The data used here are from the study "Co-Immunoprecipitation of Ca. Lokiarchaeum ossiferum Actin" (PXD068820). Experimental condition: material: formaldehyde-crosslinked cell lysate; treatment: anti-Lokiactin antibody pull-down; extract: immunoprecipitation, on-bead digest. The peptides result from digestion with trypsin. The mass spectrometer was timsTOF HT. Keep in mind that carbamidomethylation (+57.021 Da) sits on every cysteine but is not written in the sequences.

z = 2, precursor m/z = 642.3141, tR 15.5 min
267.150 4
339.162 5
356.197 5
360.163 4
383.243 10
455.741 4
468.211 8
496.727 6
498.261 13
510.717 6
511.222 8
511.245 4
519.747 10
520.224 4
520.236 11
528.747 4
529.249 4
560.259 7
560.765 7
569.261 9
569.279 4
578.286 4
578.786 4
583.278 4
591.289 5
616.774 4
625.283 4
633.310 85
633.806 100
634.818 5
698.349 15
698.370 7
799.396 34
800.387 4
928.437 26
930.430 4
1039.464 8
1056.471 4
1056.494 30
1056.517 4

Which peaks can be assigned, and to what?
ion	m/z
y3	383.243
y4	498.261
y6	698.349
y7	799.396
y8	928.437
y9	1056.494
y9++	528.747
y10++	578.286
b3	356.197
b10++	569.261
y9-NH3	1039.464
y9-H2O++	519.747
y9-NH3++	520.236
y10-H2O++	569.279
b3-NH3	339.162
b4-NH3	468.211
b9-H2O++	510.717
b9-NH3++	511.222
b10-H2O++	560.259
precursor-H2O++	633.310
precursor-NH3++	633.806
y9++ isotope	529.249
b10-H2O++ isotope	560.765
y10++ isotope	578.786

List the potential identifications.
  QVQETAEDHVK | very strong, 99%

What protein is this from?
Tetratricopeptide repeat protein (NEF87_002794, A0ABY6HSM3), residues 122 to 132.

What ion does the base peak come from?
For m/z 633.806, the assignment is precursor-NH3++: the whole peptide after loss of ammonia.

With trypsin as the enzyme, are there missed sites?
None present.